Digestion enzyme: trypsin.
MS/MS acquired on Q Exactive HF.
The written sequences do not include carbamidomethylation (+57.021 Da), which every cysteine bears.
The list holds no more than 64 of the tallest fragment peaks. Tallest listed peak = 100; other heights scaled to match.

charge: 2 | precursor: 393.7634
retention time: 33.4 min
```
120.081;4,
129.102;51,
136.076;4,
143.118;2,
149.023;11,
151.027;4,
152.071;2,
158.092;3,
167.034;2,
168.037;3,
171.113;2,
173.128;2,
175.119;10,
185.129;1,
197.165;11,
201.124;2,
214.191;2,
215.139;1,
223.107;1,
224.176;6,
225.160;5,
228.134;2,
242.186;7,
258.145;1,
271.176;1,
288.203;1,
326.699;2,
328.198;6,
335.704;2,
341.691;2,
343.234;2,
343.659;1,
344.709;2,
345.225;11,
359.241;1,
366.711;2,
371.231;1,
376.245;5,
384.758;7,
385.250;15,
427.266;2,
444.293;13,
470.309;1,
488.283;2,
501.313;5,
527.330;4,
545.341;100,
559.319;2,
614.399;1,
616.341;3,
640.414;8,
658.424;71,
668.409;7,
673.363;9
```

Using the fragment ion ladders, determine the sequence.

Precursor m/z = 393.7634, charge = 2+, neutral mass = 785.512 Da.

Reading from the C-terminal end, the y series starts at water plus a proton (19.018):
y1 175.119: +156.101 = R
y2 288.203: +113.084 = L/I
y3 345.225: +57.022 = G
y4 444.293: +99.068 = V
y5 545.341: +101.048 = T
y6 658.424: +113.083 = L/I
Mass difference, last y ion to MH+: 128.10 = K

b-ion ladder, read starting at the N-terminus, from a single proton (1.007):
b2 242.186: +241.179 = a mass that would fit K + L/I
b3 343.234: +101.048 = T

So the match is KLTVGLR, and its mass works out to 785.512 Da. The mass differences alone cannot distinguish L from I.

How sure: 99%
Peak labels: y1-NH3 158.092, internal TV-CO 173.128, y1 175.119, internal TV 201.124, a2 214.191, internal LT 215.139, b2-H2O 224.176, b2-NH3 225.160, b2 242.186, internal TVG 258.145, y2-NH3 271.176, y2 288.203, y3-NH3 328.198, b3 343.234, y3 345.225, internal LTVG 371.231, precursor-H2O^2 384.758, precursor-NH3^2 385.250, y4-NH3 427.266, y4 444.293, y5-H2O 527.330, y5 545.341, y6-H2O 640.414, y6 658.424
Probably co-isolated: LGGAEIAR (2+, m/z 393.73): b2 171.113, b3 228.134, y3 359.241, y4 488.283, y5 559.319, y6 616.341, y7 673.363